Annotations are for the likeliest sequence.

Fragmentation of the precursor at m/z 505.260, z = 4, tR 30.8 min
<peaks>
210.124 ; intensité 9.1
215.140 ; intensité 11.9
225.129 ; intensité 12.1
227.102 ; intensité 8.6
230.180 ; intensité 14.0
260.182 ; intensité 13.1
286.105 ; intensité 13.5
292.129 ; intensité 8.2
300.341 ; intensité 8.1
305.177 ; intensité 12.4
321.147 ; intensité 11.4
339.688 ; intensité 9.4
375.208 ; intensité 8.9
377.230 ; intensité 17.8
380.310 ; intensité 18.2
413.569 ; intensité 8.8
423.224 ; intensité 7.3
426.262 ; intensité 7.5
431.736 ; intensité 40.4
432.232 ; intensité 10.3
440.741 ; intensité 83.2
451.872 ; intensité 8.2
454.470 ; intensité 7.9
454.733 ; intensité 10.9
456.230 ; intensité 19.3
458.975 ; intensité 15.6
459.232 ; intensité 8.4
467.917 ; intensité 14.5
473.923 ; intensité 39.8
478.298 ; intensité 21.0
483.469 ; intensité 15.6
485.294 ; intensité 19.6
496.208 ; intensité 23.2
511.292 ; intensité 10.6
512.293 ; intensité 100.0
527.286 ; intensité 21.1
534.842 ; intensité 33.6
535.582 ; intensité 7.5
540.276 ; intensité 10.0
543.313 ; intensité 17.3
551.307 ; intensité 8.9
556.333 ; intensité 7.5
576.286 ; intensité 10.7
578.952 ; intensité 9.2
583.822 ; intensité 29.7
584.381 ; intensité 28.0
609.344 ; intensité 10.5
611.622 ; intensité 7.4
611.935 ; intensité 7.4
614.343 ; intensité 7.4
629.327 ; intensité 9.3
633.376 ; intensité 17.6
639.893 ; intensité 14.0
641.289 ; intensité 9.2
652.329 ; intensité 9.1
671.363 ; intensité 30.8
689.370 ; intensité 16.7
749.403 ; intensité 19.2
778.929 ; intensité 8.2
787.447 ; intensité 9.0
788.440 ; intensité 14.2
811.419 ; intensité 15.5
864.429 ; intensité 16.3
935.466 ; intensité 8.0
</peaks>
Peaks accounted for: 380.310 -> y3, 689.370 -> y5, 426.262 -> y6++, 527.286 -> y8++, 583.822 -> y9++, 778.929 -> y12++, 543.313 -> y4-H2O, 671.363 -> y5-H2O, 478.298 -> y8-H3PO4++, 534.842 -> y9-H3PO4++, 584.381 -> y10-H3PO4++, 787.447 -> y13-H3PO4++
Top candidate: ASTSDYQVISDR[Label:13C(6)]QT[Phospho]PK[Label:2H(4)]K[Label:2H(4)] (85%) or ASTSDYQVIS[Phospho]DR[Label:13C(6)]QTPK[Label:2H(4)]K[Label:2H(4)] (10%)
The fragments leave the site open.
Mods: a heavy SILAC label on R12, phosphorylation on T14, a SILAC label on K16 and a SILAC label on K17
Intensity explained: 23%
Backbone bonds with an ion: 6 of 16
Protein match: Nucleoporin NUP35 (NUP35, Q8NFH5)
Residues: 295-311
Species: Homo sapiens
Observed mass: 2017.011 Da
Residues the ladder does not order: A1-D5, Y6-V8, S10-D11, Q13-T14, P15-K17

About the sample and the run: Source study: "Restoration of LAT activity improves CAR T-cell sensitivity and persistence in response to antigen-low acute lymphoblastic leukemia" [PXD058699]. Organism: Homo sapiens. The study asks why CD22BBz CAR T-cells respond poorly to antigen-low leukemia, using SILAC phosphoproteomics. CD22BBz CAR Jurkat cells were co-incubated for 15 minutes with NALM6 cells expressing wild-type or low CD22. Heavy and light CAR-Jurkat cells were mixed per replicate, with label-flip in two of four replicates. Conditions of this sample: strain: Jurkat (CD22BBz CAR clone) co-incubated with NALM6; material: cells; time: 15 min co-incubation; extract: phosphopeptides (TiO2 and Fe-NTA enrichment); fraction: high pH fraction 6. The enzyme used for digestion was trypsin. Acquisition details: instrument Q Exactive HF-X, fragmentation HCD.